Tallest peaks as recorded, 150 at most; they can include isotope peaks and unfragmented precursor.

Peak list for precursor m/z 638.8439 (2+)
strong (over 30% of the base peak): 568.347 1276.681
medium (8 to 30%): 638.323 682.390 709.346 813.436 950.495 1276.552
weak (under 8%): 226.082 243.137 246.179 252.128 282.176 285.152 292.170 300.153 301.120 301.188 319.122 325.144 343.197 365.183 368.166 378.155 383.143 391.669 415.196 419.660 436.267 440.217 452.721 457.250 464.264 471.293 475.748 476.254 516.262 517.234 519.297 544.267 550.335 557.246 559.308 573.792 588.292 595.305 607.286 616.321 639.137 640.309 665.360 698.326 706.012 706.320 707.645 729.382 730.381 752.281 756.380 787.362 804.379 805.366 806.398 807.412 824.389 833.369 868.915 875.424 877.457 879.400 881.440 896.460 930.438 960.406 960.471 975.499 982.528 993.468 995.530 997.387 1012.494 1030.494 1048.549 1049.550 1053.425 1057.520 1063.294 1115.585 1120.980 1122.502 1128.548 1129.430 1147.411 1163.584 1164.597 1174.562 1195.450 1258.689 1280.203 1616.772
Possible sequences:
- LNVHMNPPQVK, 99%
Mods: none
Chemical formula: C56H93N17O15S
Intensity explained: 55%
Bond coverage: 8 of 10
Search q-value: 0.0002
Fragment matches: y2 246.179; y4 471.293; y5 568.347; y6 682.390; y7 813.436; y8 950.495; y8 2+ 475.748; y9 1049.550; y10 1163.584; b4 464.264; b5 595.305; b6 709.346; b7 806.398; b9 2+ 516.262; y6-NH3 665.360; y10-NH3 2+ 573.792; a4 436.267; prec 1276.681; y8 2+ isotope 476.254

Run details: The sample analysed here came from Homo sapiens. The protein sample was treated with trypsin for digestion. Mass spectrometer used: timsTOF Pro. Fragments with a clear isotope pattern were recalculated as singly charged ions.